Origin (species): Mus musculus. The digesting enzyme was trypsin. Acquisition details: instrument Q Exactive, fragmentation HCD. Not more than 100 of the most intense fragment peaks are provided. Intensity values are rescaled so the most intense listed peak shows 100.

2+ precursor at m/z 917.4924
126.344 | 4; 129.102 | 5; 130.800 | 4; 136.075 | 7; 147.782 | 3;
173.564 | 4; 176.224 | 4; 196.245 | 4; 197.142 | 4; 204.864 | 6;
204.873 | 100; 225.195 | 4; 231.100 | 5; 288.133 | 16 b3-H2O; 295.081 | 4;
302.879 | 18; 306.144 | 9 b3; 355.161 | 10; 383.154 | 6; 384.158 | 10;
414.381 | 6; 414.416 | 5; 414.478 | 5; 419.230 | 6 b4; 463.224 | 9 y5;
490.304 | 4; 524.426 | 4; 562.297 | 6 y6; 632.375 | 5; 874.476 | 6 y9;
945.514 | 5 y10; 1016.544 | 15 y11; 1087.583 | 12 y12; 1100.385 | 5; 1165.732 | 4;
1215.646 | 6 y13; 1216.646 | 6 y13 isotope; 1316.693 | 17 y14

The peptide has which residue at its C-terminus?
Arginine (R)

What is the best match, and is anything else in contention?
GTFLVTQAAAQALVSSGGR - 99%